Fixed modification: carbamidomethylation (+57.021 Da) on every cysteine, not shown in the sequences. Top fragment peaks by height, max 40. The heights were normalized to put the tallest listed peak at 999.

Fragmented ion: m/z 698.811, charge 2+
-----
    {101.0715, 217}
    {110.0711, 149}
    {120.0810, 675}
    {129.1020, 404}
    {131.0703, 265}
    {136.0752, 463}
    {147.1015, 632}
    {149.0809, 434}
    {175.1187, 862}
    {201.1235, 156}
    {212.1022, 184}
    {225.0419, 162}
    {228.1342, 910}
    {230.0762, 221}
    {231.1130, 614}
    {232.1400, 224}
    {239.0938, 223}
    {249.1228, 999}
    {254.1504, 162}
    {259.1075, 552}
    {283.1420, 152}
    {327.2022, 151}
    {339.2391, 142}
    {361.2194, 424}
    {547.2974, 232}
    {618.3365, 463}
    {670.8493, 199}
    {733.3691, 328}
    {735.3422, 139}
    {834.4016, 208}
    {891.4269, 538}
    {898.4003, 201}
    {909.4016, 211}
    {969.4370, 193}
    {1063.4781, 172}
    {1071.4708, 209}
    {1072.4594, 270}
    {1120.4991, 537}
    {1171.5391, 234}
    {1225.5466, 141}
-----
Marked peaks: 175.1187 [y(1) +R] | 361.2194 [y(3) +SV] | 547.2974 [y(4) +W] | 618.3365 [y(5) +A] | 733.3691 [y(6) +D] | 834.4016 [y(7) +T] | 891.4269 [y(8) +G] | 1063.4781 [y(10) +GD] | 1120.4991 [y(11) +G] | 259.1075 [b(2)-H2O] | 249.1228 [a(2)] | 230.0762 [int GGD] | 120.0810 [imm F]
Putative peptide: EFGGDGTDAWSVR
Estimated confidence: almost certain
Formula: C60H85N17O22
Calculated mass: 1395.6055 Da
Matched intensity: 45%
Bonds covered: 9 of 12
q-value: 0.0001
Taxon: Chlamydomonas reinhardtii
Precursor neutral mass: 1395.607 Da
Residues whose order the peaks leave open: E1-F2, G4-D5, S11-V12

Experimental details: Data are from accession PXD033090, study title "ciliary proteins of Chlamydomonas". Taxonomy: Chlamydomonas reinhardtii. Cilia isolated by pH shock deciliation and sucrose gradient; RIPA lysis, acetone precipitation, reduction/alkylation, trypsin digestion in SDC; nano-LC C18 (EASY-nLC1200) on Q Exactive HF-X, DDA top 20 HCD; label-free quantification. Experimental condition: strain: 21gr (CC-1690, mt+); genotype: wild type; material: cilia. Enzyme: trypsin. Dissociation method: HCD.